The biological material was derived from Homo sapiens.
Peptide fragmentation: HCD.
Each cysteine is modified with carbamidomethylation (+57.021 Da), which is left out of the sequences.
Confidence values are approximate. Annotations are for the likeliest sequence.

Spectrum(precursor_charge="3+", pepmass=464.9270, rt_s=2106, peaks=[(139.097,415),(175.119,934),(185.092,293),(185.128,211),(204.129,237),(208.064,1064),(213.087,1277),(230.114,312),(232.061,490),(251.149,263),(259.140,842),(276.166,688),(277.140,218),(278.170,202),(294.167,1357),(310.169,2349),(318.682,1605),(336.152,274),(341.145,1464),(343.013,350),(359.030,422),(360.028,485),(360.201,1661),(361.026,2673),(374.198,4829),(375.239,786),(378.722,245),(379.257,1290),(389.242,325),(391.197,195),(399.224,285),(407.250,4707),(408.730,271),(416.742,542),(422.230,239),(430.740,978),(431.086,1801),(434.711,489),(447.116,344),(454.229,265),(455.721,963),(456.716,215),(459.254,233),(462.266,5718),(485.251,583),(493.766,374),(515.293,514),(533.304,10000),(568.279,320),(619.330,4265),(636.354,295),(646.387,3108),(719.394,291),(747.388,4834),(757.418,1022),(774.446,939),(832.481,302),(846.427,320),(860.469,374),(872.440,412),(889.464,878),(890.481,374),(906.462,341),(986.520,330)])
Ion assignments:
175.12	y1
276.17	y2
462.27	y4
533.30	y5
646.39	y6
774.45	y7
889.46	y8
986.52	y9
493.77	y9 2+
294.17	b2
407.25	b3
204.13	b3 2+
619.33	b5
310.17	b5 2+
747.39	b6
374.20	b6 2+
860.47	b7
430.74	b7 2+
259.14	y2-NH3
515.29	y5-H2O
757.42	y7-NH3
378.72	y7-H2O 2+
872.44	y8-NH3
485.25	y9-NH3 2+
277.14	b2-NH3
389.24	b3-H2O
422.23	b7-NH3 2+
379.26	a3
719.39	a6
832.48	a7
459.25	p-NH3 3+
185.09	int. PD-CO
185.13	int. LA
213.09	int. PD
251.15	int. HL
341.15	int. PDQ
454.23	int. LPDQ
Match: RHLPDQLASVTR
Assignment confidence: high, 99%
Error: -3.0 ppm
Bond coverage: 9 of 11
From protein: Sedoheptulokinase (SHPK, Q9UHJ6)
Location: 376-387
Protein's organism: Homo sapiens
Precursor neutral mass: 1391.759 Da